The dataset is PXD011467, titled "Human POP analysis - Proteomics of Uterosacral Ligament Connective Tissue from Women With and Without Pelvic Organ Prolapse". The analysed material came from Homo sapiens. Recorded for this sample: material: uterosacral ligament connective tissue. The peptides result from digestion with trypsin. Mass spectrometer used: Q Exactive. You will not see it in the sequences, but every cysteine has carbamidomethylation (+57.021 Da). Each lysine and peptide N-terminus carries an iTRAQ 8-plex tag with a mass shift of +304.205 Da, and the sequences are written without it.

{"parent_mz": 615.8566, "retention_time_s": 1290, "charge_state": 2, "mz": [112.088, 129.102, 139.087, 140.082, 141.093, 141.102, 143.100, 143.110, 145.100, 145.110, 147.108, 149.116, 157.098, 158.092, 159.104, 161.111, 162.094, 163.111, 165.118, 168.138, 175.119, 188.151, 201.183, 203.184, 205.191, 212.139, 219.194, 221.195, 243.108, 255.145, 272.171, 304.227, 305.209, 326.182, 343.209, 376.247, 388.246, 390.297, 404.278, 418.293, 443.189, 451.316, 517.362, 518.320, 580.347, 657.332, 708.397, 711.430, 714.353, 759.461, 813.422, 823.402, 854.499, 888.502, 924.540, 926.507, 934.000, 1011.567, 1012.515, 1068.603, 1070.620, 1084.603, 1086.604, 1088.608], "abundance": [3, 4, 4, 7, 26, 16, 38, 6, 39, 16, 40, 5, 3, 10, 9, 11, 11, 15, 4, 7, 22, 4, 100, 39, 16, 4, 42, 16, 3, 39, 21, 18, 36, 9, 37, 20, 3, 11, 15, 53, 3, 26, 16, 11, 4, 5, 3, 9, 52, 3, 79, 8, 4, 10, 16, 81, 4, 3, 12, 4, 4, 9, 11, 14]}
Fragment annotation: 112.088 Imm-R-17, 158.092 y1-17, 175.119 y1, 243.108 GGQ internal, 255.145 y2-17, 272.171 y2, 305.209 cleaved tag, 326.182 y3-17, 343.209 y3, 390.297 a1, 418.293 b1, 517.362 b2, 657.332 y6, 714.353 y7, 759.461 b5, 813.422 y8, 888.502 b6
Candidates:
1. IVGGQEAPR 0.99
Elemental formula: C46[13C]7H91N16[15N]O16
Bonds covered: 7 of 8